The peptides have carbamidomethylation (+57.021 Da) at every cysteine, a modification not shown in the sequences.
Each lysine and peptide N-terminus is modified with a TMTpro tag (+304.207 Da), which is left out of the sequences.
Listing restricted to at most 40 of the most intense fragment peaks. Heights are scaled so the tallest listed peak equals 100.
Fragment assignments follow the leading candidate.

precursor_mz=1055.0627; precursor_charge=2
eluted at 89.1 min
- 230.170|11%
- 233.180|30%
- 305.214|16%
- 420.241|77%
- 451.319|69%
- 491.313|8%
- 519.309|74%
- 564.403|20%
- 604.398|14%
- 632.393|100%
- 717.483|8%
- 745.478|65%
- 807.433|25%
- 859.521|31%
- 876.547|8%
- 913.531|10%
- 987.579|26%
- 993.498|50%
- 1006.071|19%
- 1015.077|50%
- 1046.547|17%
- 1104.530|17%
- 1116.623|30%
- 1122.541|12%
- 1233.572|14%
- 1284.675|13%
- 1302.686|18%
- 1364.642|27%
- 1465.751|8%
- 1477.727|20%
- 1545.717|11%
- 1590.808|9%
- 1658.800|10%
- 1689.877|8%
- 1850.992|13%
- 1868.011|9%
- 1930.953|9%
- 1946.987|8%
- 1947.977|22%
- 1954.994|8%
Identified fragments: 451.319 y1, 564.403 y2, 807.433 y3, 993.498 y5, 1122.541 y6, 1364.642 y8, 1477.727 y9, 1590.808 y10, 1689.877 y11, 420.241 b1, 519.309 b2, 632.393 b3, 745.478 b4, 859.521 b5, 987.579 b6, 1116.623 b7, 1302.686 b9, 1545.717 b10, 1658.800 b11, 1104.530 y6-H2O, 1233.572 y7-NH3, 1284.675 b9-H2O, 491.313 a2, 604.398 a3, 717.483 a4, 1006.071 precursor-H3PO4^2, 1046.547 precursor-NH3^2, 305.214 whole tag
Leading candidate: DVIINQEGEY[Phospho]IK - 0.99
Share of listed intensity explained: 81% | Bonds covered: 10 of 11 | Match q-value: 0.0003 | From protein: Echinoderm microtubule-associated protein-like 4 (EML4, Q9HC35) | Residues: 217-228 | Species: Homo sapiens | Order taken from the database: G8-E9

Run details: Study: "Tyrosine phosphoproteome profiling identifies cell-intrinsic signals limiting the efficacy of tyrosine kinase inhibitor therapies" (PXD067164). The sample originates from Homo sapiens. Sample conditions: material: cultured cancer cells; medium: RPMI-1640 with 10% FBS; extract: phosphotyrosine peptide immunoprecipitation then Fe-NTA enrichment. Proteolytic enzyme: trypsin. Which instrument and fragmentation? Orbitrap Exploris 480 and HCD.